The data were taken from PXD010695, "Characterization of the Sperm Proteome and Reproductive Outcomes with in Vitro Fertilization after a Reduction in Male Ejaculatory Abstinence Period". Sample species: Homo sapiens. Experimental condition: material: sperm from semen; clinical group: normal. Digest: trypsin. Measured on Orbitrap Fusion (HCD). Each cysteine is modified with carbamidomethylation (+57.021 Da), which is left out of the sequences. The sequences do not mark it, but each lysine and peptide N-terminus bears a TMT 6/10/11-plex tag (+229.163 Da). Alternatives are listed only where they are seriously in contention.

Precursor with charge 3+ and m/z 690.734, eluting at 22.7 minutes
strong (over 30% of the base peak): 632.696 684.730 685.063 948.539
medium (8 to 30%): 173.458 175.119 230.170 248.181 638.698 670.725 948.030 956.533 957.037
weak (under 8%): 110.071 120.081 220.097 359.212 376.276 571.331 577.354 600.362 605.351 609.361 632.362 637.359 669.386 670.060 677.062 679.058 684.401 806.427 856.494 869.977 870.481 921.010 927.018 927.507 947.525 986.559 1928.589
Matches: none found
Measured neutral mass: 2069.180 Da